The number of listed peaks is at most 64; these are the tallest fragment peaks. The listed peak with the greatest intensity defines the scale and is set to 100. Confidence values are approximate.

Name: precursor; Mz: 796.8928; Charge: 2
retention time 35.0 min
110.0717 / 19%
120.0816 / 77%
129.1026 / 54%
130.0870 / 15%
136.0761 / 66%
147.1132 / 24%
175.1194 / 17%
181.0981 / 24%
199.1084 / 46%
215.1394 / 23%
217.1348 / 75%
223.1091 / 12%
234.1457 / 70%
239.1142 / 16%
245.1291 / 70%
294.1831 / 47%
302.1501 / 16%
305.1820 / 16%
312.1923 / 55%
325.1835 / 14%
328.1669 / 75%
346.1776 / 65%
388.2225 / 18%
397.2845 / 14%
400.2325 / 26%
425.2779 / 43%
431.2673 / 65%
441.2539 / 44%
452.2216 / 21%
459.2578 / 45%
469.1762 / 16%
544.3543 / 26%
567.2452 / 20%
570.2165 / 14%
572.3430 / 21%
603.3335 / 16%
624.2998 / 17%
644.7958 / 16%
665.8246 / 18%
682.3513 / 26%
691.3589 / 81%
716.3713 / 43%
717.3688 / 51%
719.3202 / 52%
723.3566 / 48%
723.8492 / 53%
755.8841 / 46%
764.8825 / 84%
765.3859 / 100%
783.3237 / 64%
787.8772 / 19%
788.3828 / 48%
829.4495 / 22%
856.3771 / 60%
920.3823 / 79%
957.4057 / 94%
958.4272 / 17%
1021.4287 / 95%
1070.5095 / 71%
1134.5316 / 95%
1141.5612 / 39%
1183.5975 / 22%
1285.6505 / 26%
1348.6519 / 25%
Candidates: {"FPTLLTHSEDM[Oxidation]ASK": "99%"}
Mods: oxidation on M11
Molecular formula: C69H109N17O24S
Mass error: +9.9 ppm
Cleavages seen: 12 of 13
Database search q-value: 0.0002
Source protein: Large ribosomal subunit protein uL1 (rpl10a, Q86L05)
Organism: Dictyostelium discoideum
Residues whose order the peaks leave open: S8-E9
Explained peaks:
110.0717 / 19% [immonium H]
120.0816 / 77% [immonium F]
129.1026 / 54% [y1-H2O]
130.0870 / 15% [y1-NH3]
136.0761 / 66% [?]
147.1132 / 24% [y1]
175.1194 / 17% [?]
181.0981 / 24% [internal PT-H2O]
199.1084 / 46% [internal PT]
215.1394 / 23% [internal TL]
217.1348 / 75% [a2]
223.1091 / 12% [?]
234.1457 / 70% [y2]
239.1142 / 16% [internal TH]
245.1291 / 70% [b2]
294.1831 / 47% [internal PTL-H2O]
302.1501 / 16% [?]
305.1820 / 16% [y3]
312.1923 / 55% [internal PTL]
325.1835 / 14% [?]
328.1669 / 75% [b3-H2O]
346.1776 / 65% [b3]
388.2225 / 18% [y4-CH4SO]
397.2845 / 14% [?]
400.2325 / 26% [?]
425.2779 / 43% [internal PTLL]
431.2673 / 65% [a4]
441.2539 / 44% [b4-H2O]
452.2216 / 21% [y4]
459.2578 / 45% [b4]
469.1762 / 16% [?]
544.3543 / 26% [a5]
567.2452 / 20% [y5]
570.2165 / 14% [?]
572.3430 / 21% [b5]
603.3335 / 16% [?]
624.2998 / 17% [y11 2+]
644.7958 / 16% [b11 2+]
665.8246 / 18% [y12-H2O 2+]
682.3513 / 26% [?]
691.3589 / 81% [y13-CH4SO 2+]
716.3713 / 43% [?]
717.3688 / 51% [?]
719.3202 / 52% [y7-CH4SO]
723.3566 / 48% [y13 2+]
723.8492 / 53% [?]
755.8841 / 46% [?]
764.8825 / 84% [?]
765.3859 / 100% [?]
783.3237 / 64% [y7]
787.8772 / 19% [parent-H2O 2+]
788.3828 / 48% [parent-NH3 2+]
829.4495 / 22% [?]
856.3771 / 60% [y8-CH4SO]
920.3823 / 79% [y8]
957.4057 / 94% [?]
958.4272 / 17% [?]
1021.4287 / 95% [y9]
1070.5095 / 71% [y10-CH4SO]
1134.5316 / 95% [y10]
1141.5612 / 39% [b10]
1183.5975 / 22% [y11-CH4SO]
1285.6505 / 26% [?]
1348.6519 / 25% [y12]

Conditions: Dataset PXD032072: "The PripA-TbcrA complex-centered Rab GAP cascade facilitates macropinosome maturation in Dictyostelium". Origin (species): Dictyostelium discoideum. Protein cleavage by trypsin. Measured on Q Exactive (HCD).